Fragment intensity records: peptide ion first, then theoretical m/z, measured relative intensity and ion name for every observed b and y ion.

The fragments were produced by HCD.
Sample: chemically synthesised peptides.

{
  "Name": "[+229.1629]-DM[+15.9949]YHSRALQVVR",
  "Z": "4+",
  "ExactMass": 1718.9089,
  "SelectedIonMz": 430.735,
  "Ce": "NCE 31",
  "peak_mz": [175.119, 274.187, 345.197, 345.834, 355.881, 369.513, 373.256, 396.681, 407.208, 410.235, 421.272, 449.894, 459.247, 464.788, 492.233, 501.314, 533.317, 553.766, 610.308, 614.398, 614.849, 655.296, 674.337, 685.436, 723.872],
  "abundance": [1700, 1400, 3000, 300, 2700, 300, 2400, 200, 400, 2800, 900, 600, 500, 10000, 1400, 1000, 6001, 200, 500, 200, 500, 700, 700, 300, 200],
  "ion": ["y1", "y2", "b1", "b6^3", "y9^3", "b7^3", "y3", "b4^2", "b8^3", "y10^3", "y7^2", "b9^3", "y11^3", "y8^2", "b2", "y4", "y9^2", "b7^2", "b8^2", "y5", "y10^2", "b3", "b9^2", "y6", "b10^2"]
}

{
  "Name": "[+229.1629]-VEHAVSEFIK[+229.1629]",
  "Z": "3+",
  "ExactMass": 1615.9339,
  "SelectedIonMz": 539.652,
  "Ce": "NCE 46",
  "peak_mz": [298.174, 329.239, 333.692, 376.276, 383.226, 426.742, 458.281, 489.360, 595.340, 636.428, 666.377, 765.471, 852.503],
  "abundance": [7300, 1500, 1300, 3301, 100, 100, 10000, 1500, 2800, 900, 900, 400, 500],
  "ion": ["b3^2", "b1", "b4^2", "y1", "b5^2", "b6^2", "b2", "y2", "b3", "y3", "b4", "y4", "y5"]
}

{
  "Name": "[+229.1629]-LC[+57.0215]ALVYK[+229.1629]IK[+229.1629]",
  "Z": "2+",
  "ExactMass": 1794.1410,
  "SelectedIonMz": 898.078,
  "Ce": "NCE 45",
  "peak_mz": [343.254, 376.276, 489.360, 503.285, 505.344, 574.322, 653.901, 687.406, 786.474, 846.618, 949.538, 1009.681, 1108.749, 1221.833, 1292.871, 1306.796, 1452.901],
  "abundance": [5298, 4600, 2800, 8799, 100, 9399, 400, 10000, 5298, 1801, 1801, 2100, 800, 200, 300, 500, 200],
  "ion": ["b1", "y1", "y2", "b2", "y4^2", "b3", "b7^2", "b4", "b5", "y3", "b6", "y4", "y5", "y6", "y7", "b7", "y8"]
}

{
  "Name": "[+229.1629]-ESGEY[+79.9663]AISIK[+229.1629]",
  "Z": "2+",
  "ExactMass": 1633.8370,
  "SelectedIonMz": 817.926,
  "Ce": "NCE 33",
  "peak_mz": [359.213, 376.276, 446.245, 489.360, 503.266, 576.392, 632.309, 689.476, 760.513, 875.339, 946.376, 1003.543, 1059.460, 1132.585, 1146.492, 1189.607, 1276.639],
  "abundance": [6802, 10000, 3701, 3301, 1200, 6899, 2700, 1600, 1200, 1700, 2600, 1400, 3301, 400, 800, 2000, 2400],
  "ion": ["b1", "y1", "b2", "y2", "b3", "y3", "b4", "y4", "y5", "b5", "b6", "y6", "b7", "y7", "b8", "y8", "y9"]
}

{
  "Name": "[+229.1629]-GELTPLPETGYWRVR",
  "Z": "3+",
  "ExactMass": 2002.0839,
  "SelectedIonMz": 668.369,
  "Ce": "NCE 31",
  "peak_mz": [175.119, 274.187, 390.219, 416.234, 418.730, 430.288, 469.254, 529.318, 582.301, 616.368, 630.366, 687.370, 727.419, 737.894, 794.436, 836.453, 840.503, 858.957, 865.459, 914.993, 937.500, 1066.598, 1163.596, 1276.680, 1373.732],
  "abundance": [3401, 600, 200, 1300, 400, 300, 7500, 2500, 8398, 400, 10000, 2100, 400, 800, 1200, 1100, 7998, 400, 2600, 3601, 1400, 2300, 4900, 300, 500],
  "ion": ["y1", "y2", "y5^2", "b2", "y6^2", "y3", "y7^2", "b3", "y9^2", "y4", "b4", "y11^2", "b5", "y12^2", "y13^2", "y6", "b6", "y14^2", "b13^2", "b14^2", "y7", "b8", "y9", "y10", "y11"]
}

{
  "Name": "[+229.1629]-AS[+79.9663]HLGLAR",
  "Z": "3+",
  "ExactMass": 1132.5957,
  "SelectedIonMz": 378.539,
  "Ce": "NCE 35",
  "peak_mz": [175.119, 246.156, 265.176, 301.207, 303.136, 333.706, 359.240, 416.262, 529.346],
  "abundance": [2100, 600, 100, 800, 500, 100, 800, 10000, 3000],
  "ion": ["y1", "y2", "y5^2", "b1", "b3^2", "y6^2", "y3", "y4", "y5"]
}

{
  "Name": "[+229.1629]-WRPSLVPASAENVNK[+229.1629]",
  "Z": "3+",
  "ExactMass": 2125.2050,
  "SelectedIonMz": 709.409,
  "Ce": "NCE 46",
  "peak_mz": [286.679, 335.205, 376.276, 378.721, 416.250, 435.263, 452.258, 484.798, 490.319, 533.324, 568.843, 572.351, 589.387, 612.359, 647.877, 669.403, 703.430, 712.398, 756.435, 832.473, 869.519, 968.588, 1158.632],
  "abundance": [400, 200, 10000, 1700, 1200, 800, 200, 1500, 3501, 1200, 1200, 900, 1200, 1100, 200, 200, 900, 400, 300, 500, 900, 600, 300],
  "ion": ["b2^2", "b3^2", "y1", "b4^2", "b1", "b5^2", "y6^2", "b6^2", "y2", "b7^2", "b8^2", "b2", "y3", "b9^2", "b10^2", "b3", "y4", "b11^2", "b4", "y5", "b5", "b6", "y9"]
}

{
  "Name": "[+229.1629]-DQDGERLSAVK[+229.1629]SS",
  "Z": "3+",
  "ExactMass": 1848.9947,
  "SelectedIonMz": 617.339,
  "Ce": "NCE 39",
  "peak_mz": [106.050, 193.082, 345.197, 465.728, 473.256, 522.270, 538.835, 550.340, 565.786, 588.283, 601.304, 603.356, 631.867, 645.304, 649.408, 650.838, 689.380, 720.445, 753.410, 774.347, 807.477, 920.561, 1300.669],
  "abundance": [100, 300, 3799, 2100, 1400, 200, 1500, 2800, 400, 7700, 600, 300, 10000, 1500, 1500, 600, 300, 1400, 1801, 1801, 2300, 1200, 200],
  "ion": ["y1", "y2", "b1", "b6^2", "b2", "b7^2", "y8^2", "y3", "b8^2", "b3", "b9^2", "y9^2", "y10^2", "b4", "y4", "b10^2", "y11^2", "y5", "y12^2", "b5", "y6", "y7", "b10"]
}

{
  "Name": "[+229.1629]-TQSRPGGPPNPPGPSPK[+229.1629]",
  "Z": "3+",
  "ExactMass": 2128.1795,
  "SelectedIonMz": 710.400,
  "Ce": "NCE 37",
  "peak_mz": [237.168, 329.210, 331.218, 351.708, 357.721, 376.276, 406.247, 428.746, 454.774, 457.256, 459.276, 473.328, 505.783, 546.308, 554.309, 560.361, 608.848, 611.331, 657.413, 659.857, 702.410, 708.383, 714.435, 736.894, 785.420, 792.446, 811.488, 828.936, 835.962, 856.484, 877.463, 899.992, 908.540, 913.505, 1010.558, 1022.583, 1107.611, 1119.636, 1216.689, 1221.654, 1318.707, 1427.784, 1472.781],
  "abundance": [200, 600, 800, 500, 200, 800, 2100, 200, 10000, 1200, 600, 6299, 2400, 600, 1300, 800, 500, 7402, 2300, 3000, 800, 300, 3301, 1000, 100, 300, 5200, 600, 300, 100, 100, 600, 4600, 700, 100, 200, 200, 300, 200, 3999, 100, 200, 300],
  "ion": ["y2^2", "y4^2", "b1", "b4^2", "y5^2", "y1", "y6^2", "b6^2", "y7^2", "b7^2", "b2", "y2", "b8^2", "b3", "b9^2", "y3", "y10^2", "b10^2", "y4", "b11^2", "b4", "b12^2", "y5", "b13^2", "b14^2", "y14^2", "y6", "b15^2", "y15^2", "b6", "b16^2", "y16^2", "y7", "b7", "b8", "y8", "b9", "y9", "y10", "b10", "b11", "y13", "b13"]
}

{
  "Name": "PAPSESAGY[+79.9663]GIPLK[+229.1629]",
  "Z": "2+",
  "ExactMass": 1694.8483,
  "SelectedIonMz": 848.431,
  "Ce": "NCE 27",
  "peak_mz": [169.097, 353.182, 376.276, 482.225, 569.257, 586.413, 640.294, 699.497, 756.518, 764.387, 799.905, 940.345, 997.366, 999.548, 1056.569, 1110.450, 1127.606, 1214.638, 1320.587],
  "abundance": [300, 300, 2500, 1100, 400, 8101, 600, 600, 1801, 10000, 1400, 700, 400, 600, 2100, 1801, 1000, 1300, 500],
  "ion": ["b2", "b4", "y1", "b5", "b6", "y3", "b7", "y4", "y5", "y12^2", "y13^2", "b9", "b10", "y6", "y7", "b11", "y8", "y9", "b13"]
}

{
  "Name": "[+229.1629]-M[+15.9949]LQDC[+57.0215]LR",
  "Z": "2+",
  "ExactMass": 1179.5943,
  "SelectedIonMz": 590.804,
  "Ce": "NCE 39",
  "peak_mz": [175.119, 288.203, 377.206, 448.234, 490.290, 563.261, 691.319, 733.375, 804.403],
  "abundance": [9102, 1100, 1100, 10000, 700, 1200, 1500, 500, 2500],
  "ion": ["y1", "y2", "b1", "y3", "b2", "y4", "y5", "b4", "y6"]
}

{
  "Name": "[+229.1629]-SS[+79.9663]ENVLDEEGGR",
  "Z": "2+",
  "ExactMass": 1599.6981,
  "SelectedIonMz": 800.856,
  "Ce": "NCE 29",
  "peak_mz": [175.119, 289.162, 317.202, 418.204, 484.201, 547.247, 662.274, 727.286, 775.358, 826.355, 874.427, 939.439, 988.469, 1054.466, 1117.512, 1312.551],
  "abundance": [2800, 3999, 2500, 2700, 1000, 10000, 1500, 700, 1899, 1300, 1100, 1500, 1700, 2200, 2300, 600],
  "ion": ["y1", "y3", "b1", "y4", "b2", "y5", "y6", "b4", "y7", "b5", "y8", "b6", "y9", "b7", "y10", "b9"]
}

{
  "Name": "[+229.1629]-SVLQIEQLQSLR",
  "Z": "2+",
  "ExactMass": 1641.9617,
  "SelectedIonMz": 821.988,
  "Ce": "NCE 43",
  "peak_mz": [175.119, 288.203, 317.202, 375.235, 416.271, 503.294, 529.355, 616.378, 657.413, 744.436, 770.497, 873.479, 899.540, 986.563, 1027.599, 1114.621, 1140.683, 1227.706, 1326.774],
  "abundance": [5801, 1400, 10000, 1300, 7402, 1000, 5200, 900, 7998, 2100, 2000, 1000, 2200, 1000, 900, 600, 200, 800, 300],
  "ion": ["y1", "y2", "b1", "y3", "b2", "y4", "b3", "y5", "b4", "y6", "b5", "y7", "b6", "y8", "b7", "y9", "b8", "y10", "y11"]
}